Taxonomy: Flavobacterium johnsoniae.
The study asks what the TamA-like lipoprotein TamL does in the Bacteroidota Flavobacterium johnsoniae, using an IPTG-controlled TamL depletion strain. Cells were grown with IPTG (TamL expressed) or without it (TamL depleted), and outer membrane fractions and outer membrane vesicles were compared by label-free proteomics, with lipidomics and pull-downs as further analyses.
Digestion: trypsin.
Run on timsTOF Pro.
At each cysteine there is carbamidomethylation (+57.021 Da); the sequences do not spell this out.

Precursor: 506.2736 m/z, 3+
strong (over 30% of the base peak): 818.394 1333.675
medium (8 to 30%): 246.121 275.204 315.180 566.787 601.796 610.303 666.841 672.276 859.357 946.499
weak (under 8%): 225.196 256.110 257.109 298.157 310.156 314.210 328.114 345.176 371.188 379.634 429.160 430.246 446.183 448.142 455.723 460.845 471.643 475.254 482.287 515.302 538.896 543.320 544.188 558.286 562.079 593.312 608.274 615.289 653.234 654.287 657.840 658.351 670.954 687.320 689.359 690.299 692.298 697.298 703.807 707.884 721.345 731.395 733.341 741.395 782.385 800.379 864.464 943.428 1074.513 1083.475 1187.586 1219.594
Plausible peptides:
- ALLSWKPESDDKK | 99%
Modified residues: none
Formula: C68H109N17O22
Mass error: +3.7 ppm
Bond coverage: 7 of 12
Protein: Glycosyl hydrolase-like 10 domain-containing protein (Fjoh_4809, A5FAG6)
Location: 420-432
Neutral mass: 1515.799 Da
Residues whose order the peaks leave open: A1-L2, E8-D11
Fragment assignments: 275.204: y2 | 721.345: y6 | 818.394: y7 | 946.499: y8 | 566.787: y9^2+ | 1219.594: y10 | 610.303: y10^2+ | 666.841: y11^2+ | 800.379: y7-18 | 601.796: y10-17^2+ | 657.840: y11-18^2+ | 314.210: internal LLS | 429.160: internal PESD | 515.302: internal LSWK | 544.188: internal PESDD